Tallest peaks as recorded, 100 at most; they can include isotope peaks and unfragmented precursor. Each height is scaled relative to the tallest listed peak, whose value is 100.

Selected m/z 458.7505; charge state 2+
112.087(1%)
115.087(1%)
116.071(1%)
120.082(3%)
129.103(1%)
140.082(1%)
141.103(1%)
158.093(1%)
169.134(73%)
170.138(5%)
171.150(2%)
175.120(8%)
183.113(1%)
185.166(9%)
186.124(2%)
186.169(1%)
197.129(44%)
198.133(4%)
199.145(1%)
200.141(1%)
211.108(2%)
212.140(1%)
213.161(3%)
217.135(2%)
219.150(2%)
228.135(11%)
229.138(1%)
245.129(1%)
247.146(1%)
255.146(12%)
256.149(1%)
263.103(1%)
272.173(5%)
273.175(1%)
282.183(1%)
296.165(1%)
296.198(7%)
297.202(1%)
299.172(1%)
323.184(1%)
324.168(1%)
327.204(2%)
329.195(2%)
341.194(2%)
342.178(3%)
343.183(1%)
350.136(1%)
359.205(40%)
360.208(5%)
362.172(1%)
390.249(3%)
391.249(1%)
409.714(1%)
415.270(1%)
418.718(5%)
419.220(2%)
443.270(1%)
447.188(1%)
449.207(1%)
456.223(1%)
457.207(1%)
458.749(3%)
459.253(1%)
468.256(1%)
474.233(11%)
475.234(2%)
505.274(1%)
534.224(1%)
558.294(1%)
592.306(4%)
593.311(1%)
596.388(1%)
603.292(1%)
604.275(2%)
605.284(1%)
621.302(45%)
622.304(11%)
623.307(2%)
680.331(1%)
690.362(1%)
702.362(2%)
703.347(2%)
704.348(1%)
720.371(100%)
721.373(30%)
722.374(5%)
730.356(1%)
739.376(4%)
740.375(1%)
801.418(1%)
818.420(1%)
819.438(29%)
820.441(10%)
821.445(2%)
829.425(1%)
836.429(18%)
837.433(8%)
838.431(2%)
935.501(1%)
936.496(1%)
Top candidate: PVVFDSPR
Probability: 99%
Runners-up: nothing close
Mods: none | Chemical formula: C42H65N11O12 | Calculated mass: 915.4814 Da | Share of listed intensity explained: 83%
Fragment ions: 112.087 imm R-NH3, 120.082 imm F, 158.093 y1-NH3, 169.134 a2, 170.138 a2 iso1, 171.150 int VV-CO, 175.120 y1, 197.129 b2, 198.133 b2 iso1, 199.145 int VV, 219.150 int VF-CO, 247.146 int VF, 255.146 y2-NH3, 256.149 y2-NH3 iso1, 263.103 int FD, 272.173 y2, 273.175 y2 iso1, 296.198 b3, 297.202 b3 iso1, 341.194 y3-H2O, 342.178 y3-NH3, 343.183 y3-NH3 iso1, 350.136 int FDS, 359.205 y3, 360.208 y3 iso1, 362.172 int VFD, 415.270 a4, 443.270 b4, 447.188 int FDSP, 449.207 int VFDS, 456.223 y4-H2O, 458.749 p++, 459.253 p++ iso1, 474.233 y4, 475.234 y4 iso1, 558.294 b5, 603.292 y5-H2O, 604.275 y5-NH3, 605.284 y5-NH3 iso1, 621.302 y5, 622.304 y5 iso1, 623.307 y5 iso2, 702.362 y6-H2O, 703.347 y6-NH3, 704.348 y6-NH3 iso1, 720.371 y6, 721.373 y6 iso1, 722.374 y6 iso2, 819.438 y7, 820.441 y7 iso1, 821.445 y7 iso2
Probable second peptide in the scan: LVLNVPFSDSKR, charge 3, m/z 458.93; its peaks: 213.161 b2, 390.249 y3, 505.274 y4, 592.306 y5, 739.376 y6, 836.429 y7, 935.501 y8

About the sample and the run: Sample species: Homo sapiens. Fragment ions were generated by HCD.